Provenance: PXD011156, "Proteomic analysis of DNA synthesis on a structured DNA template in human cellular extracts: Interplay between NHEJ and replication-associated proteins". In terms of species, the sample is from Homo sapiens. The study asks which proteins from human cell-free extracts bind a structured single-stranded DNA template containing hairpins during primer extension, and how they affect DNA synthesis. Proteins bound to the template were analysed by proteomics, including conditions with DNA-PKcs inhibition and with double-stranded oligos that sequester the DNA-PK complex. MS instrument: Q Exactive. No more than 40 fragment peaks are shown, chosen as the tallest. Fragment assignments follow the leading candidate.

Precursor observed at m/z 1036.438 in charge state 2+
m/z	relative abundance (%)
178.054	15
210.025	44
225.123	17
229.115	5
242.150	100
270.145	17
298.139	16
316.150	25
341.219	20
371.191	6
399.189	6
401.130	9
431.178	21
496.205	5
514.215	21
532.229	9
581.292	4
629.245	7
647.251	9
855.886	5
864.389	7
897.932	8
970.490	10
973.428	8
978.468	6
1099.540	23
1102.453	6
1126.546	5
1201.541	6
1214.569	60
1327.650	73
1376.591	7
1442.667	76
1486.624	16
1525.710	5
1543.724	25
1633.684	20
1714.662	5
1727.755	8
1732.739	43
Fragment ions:
242.15	b2
341.22	b3
970.49	b8
1099.54	b9
1214.57	b10
1327.65	b11
1442.67	b12
1543.72	b13
229.12	y2-H2O
316.15	y3-H3PO4
431.18	y4-H3PO4
532.23	y5-H3PO4
647.25	y6-H3PO4
1376.59	y12-H3PO4
1633.68	y14-H3PO4
1732.74	y15-H3PO4
225.12	b2-NH3
581.29	b5-NH3
1525.71	b13-H2O
864.39	b15-H3PO4++
What it could be:
- IQVEQTRDEDLDTDS[Phospho]LD (very strong)
Mods: phosphorylation on S15
Bonds covered: 8 of 16